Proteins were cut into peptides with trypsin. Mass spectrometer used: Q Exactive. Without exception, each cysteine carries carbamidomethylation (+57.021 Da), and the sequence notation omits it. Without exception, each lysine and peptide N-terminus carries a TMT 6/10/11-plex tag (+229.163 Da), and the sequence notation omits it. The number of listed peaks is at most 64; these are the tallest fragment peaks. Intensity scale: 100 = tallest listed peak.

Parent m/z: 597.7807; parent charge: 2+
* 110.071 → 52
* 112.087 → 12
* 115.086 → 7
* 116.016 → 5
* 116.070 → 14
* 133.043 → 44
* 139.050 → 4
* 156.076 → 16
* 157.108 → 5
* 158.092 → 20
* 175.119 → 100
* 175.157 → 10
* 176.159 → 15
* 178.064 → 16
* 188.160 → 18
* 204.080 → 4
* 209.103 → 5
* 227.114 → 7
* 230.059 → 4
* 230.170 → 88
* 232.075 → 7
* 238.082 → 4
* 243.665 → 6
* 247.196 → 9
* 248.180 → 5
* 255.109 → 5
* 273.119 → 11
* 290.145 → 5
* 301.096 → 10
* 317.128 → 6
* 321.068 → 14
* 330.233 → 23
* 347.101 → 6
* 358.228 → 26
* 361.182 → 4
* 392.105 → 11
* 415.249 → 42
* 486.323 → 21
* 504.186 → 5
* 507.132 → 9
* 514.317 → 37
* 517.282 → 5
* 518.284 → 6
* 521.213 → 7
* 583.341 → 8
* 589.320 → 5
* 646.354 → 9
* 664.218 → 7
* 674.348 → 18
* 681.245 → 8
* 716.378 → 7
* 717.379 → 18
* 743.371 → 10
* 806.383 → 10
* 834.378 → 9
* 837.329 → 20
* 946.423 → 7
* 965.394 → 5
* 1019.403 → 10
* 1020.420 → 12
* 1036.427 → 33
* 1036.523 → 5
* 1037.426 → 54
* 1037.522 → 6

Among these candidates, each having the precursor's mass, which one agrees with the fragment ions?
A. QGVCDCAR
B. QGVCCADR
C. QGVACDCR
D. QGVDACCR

Answer: B

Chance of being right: 0.99
Explained peaks:
112.087 → imm. R-NH3
133.043 → imm. C(cam)
157.108 → y1-H2O
158.092 → y1-NH3
175.119 → y1
230.170 → whole tag
273.119 → y2-NH3
290.145 → y2
317.128 → GVC internal
330.233 → a1
347.101 → CAD internal
358.228 → b1
361.182 → y3
392.105 → CCA internal
415.249 → b2
486.323 → a3
504.186 → y4-NH3
507.132 → CCAD internal
514.317 → b3
521.213 → y4
646.354 → a4
664.218 → y5-NH3
674.348 → b4
681.245 → y5
806.383 → a5
834.378 → b5
837.329 → y7